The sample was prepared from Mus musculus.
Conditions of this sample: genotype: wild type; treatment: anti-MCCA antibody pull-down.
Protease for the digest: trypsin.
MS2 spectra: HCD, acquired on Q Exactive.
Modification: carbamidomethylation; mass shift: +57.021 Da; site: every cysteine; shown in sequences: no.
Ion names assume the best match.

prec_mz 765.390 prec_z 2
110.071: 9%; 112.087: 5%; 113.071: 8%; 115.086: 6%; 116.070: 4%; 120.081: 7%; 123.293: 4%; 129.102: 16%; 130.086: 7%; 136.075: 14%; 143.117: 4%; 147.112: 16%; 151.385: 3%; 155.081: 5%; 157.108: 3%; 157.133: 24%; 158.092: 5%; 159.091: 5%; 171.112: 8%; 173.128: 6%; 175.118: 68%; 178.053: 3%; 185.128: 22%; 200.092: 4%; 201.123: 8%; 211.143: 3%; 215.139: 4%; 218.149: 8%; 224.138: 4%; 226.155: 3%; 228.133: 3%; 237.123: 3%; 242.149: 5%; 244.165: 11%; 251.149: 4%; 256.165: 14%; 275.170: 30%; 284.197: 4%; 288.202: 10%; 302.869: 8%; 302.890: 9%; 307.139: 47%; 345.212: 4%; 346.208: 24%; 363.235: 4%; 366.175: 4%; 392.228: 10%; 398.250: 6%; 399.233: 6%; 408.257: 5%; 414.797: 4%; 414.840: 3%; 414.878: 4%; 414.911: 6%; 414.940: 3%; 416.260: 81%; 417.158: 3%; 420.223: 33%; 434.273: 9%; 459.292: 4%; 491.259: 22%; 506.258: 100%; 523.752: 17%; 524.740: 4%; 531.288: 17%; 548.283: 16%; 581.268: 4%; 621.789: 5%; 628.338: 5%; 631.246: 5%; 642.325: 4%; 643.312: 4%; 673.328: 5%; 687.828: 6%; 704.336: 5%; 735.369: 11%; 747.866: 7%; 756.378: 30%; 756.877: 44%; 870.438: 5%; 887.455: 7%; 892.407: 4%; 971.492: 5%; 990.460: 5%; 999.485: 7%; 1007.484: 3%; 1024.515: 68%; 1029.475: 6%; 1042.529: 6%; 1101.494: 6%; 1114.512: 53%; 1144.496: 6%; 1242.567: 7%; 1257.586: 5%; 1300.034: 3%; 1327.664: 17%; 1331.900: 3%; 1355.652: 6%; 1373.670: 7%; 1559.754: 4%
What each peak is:
175.118: y1 +R
288.202: y2 +L
416.260: y3 +Q
531.288: y4 +D
887.455: y7 +LNE
1024.515: y8 +H
581.268: y9(2+) +D(na)
673.328: y11(2+) +AI
185.128: b2 +AL
256.165: b3 +A
506.258: b5 +ID(na)
643.312: b6 +H
870.438: b8 +LN
999.485: b9 +E
1114.512: b10 +D
1242.567: b11 +Q
621.789: b11(2+)
1355.652: b12 +L
157.108: y1-H2O
158.092: y1-NH3
398.250: y3-H2O
399.233: y3-NH3
642.325: y5-H2O
1007.484: y8-NH3
1144.496: y9-NH3
1257.586: y10-NH3
157.133: a2
971.492: a9
1327.664: a12
756.378: prec-H2O(2+)
756.877: prec-NH3(2+)
228.133: int. LN
242.149: int. QL
251.149: int. HL
110.071: Imm-H
112.087: Imm-R-NH3
Top candidate: ALAIDHLNEDQLR and a sodium ion in place of a proton (+21.982 Da), position not fixed by the fragments
Probability: 90%
Lower-ranked matches: nothing close
Protein match: Troponin T, cardiac muscle (Tnnt2, P50752)
Location: 231-243
Organism: Mus musculus
Precursor neutral mass: 1528.765 Da